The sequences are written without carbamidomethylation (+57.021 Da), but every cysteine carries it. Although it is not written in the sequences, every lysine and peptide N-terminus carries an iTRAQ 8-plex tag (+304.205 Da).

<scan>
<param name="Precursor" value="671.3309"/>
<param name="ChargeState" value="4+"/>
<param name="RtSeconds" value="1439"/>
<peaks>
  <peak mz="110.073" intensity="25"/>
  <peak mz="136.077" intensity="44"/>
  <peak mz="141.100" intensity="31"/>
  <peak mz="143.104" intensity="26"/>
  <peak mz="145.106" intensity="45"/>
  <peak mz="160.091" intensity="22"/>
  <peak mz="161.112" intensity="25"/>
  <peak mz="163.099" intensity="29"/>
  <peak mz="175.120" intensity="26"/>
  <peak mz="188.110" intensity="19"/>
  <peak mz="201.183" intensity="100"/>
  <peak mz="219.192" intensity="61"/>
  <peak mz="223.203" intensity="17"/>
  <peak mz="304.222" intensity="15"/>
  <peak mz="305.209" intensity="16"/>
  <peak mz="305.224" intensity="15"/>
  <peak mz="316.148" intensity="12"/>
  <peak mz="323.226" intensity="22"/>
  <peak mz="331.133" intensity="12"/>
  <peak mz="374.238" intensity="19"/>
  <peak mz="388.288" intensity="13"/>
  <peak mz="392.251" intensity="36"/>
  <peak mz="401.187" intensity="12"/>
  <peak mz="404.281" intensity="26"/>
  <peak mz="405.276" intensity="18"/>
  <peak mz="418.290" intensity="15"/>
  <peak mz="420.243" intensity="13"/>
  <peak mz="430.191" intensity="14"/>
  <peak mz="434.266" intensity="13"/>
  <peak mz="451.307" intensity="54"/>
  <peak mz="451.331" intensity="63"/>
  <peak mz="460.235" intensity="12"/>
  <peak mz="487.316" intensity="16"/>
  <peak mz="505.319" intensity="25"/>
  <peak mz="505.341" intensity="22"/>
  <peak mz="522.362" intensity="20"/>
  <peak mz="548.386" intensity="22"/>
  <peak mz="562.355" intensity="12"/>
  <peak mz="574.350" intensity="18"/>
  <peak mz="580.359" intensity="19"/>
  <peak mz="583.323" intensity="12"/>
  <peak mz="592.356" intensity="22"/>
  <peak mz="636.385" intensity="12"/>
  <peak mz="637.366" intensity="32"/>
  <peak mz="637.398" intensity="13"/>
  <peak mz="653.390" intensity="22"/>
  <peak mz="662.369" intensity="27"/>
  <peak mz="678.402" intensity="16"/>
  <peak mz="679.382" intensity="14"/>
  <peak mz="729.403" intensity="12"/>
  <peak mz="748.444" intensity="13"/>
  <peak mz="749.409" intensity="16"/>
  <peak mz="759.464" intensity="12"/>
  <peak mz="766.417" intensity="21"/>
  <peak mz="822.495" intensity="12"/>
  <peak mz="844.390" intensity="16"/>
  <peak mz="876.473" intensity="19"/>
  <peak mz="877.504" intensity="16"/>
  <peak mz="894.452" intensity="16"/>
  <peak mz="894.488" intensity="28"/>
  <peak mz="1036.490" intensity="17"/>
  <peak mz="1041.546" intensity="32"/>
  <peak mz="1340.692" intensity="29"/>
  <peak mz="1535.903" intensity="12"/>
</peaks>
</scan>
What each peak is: 451.307 -> y1+ +K, 522.362 -> y2+ +A, 637.366 -> y3+ +D, 392.251 -> b1+ +S, 505.319 -> b2+ +I, 592.356 -> b3+ +S, 679.382 -> b4+ +S, 766.417 -> b5+ +S, 894.488 -> b6+ +Q, 1041.546 -> b7+ +F, 487.316 -> b2-H2O+, 574.350 -> b3-H2O+, 876.473 -> b6-H2O+, 305.209 -> tag ion
Rank 1: SISSSQFFGDQNSAADVDAK
Match confidence: high
Formula: C101[13C]14H180N30[15N]2O41; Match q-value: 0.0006; From protein: Arf-GAP domain-containing protein (Ahy_A01g004093, A0A445EVC7); Location: 263-282; Protein's organism: Arachis hypogaea; Neutral mass: 2681.294 Da; Order not shown by the fragments: F8-V17

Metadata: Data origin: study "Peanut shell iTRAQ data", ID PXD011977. The sample is from Arachis hypogaea. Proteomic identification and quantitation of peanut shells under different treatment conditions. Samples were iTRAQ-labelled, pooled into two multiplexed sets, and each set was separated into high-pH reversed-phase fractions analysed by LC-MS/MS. Experimental condition: run type: fraction series; material: shell; extract: high-pH reversed-phase peptide fraction; itraq channels: mixed treatment conditions. Protein digestion was performed with trypsin. Which instrument? TripleTOF 5600.